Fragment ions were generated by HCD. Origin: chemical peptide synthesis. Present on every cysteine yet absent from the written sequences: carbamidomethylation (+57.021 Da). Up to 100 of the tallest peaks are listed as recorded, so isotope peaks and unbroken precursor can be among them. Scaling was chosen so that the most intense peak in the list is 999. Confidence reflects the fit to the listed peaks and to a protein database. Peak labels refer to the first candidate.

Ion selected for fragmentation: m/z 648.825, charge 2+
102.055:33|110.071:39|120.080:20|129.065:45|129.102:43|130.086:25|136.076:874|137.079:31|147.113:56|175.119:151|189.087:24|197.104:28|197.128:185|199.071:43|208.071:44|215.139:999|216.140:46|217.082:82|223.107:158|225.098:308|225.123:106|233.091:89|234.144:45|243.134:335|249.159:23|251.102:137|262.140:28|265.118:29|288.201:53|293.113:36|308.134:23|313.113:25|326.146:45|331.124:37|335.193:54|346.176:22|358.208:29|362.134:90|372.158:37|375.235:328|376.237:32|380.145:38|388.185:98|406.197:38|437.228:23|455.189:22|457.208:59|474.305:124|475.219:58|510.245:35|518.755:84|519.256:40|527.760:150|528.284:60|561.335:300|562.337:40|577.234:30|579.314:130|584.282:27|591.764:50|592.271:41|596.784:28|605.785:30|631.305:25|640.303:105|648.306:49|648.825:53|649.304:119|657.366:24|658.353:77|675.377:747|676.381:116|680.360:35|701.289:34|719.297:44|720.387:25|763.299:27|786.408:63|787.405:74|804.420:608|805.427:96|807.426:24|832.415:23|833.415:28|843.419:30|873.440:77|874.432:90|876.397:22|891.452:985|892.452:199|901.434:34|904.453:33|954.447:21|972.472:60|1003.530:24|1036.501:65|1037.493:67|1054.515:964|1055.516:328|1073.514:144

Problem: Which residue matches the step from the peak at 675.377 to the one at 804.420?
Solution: Here the gap is 129.043, a match for glutamate (E) with its residue mass of 129.043.

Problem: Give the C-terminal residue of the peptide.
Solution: Residue: arginine (R).

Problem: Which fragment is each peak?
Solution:
| m/z | ion |
|---|---|
| 102.055 | a1+ |
| 136.076 | immonium Y |
| 137.079 | immonium Y isotope |
| 175.119 | y1+ |
| 189.087 | int. SE-CO |
| 199.071 | int. SE-H2O |
| 215.139 | a2+ |
| 216.140 | a2+ isotope |
| 217.082 | int. SE |
| 223.107 | int. YS-CO |
| 225.123 | b2-H2O+ |
| 233.091 | int. YS-H2O |
| 243.134 | b2+ |
| 251.102 | int. YS |
| 288.201 | y2+ |
| 313.113 | int. SEN-H2O |
| 331.124 | int. SEN |
| 358.208 | y3-NH3+ |
| 362.134 | int. YSE-H2O |
| 375.235 | y3+ |
| 376.237 | y3+ isotope |
| 380.145 | int. YSE |
| 388.185 | b3-H2O+ |
| 406.197 | b3+ |
| 437.228 | y8-H2O++ |
| 474.305 | y4+ |
| 475.219 | b4-H2O+ |
| 518.755 | y9-H2O++ |
| 519.256 | y9-H2O++ isotope |
| 527.760 | y9++ |
| 561.335 | y5+ |
| 562.337 | y5+ isotope |
| 648.825 | precursor++ |
| 657.366 | y6-H2O+ |
| 658.353 | y6-NH3+ |
| 675.377 | y6+ |
| 676.381 | y6+ isotope |
| 786.408 | y7-H2O+ |
| 804.420 | y7+ |
| 805.427 | y7+ isotope |
| 873.440 | y8-H2O+ |
| 874.432 | y8-NH3+ |
| 891.452 | y8+ |
| 892.452 | y8+ isotope |
| 1036.501 | y9-H2O+ |
| 1037.493 | y9-NH3+ |
| 1054.515 | y9+ |
| 1055.516 | y9+ isotope |

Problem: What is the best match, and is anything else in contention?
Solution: {"EIYSENSVSIR": "99%"}

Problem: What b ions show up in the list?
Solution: b2 and b3.

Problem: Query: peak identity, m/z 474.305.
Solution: At m/z 474.305: y4+, corresponding to the last 4 residues (VSIR), charge 1+.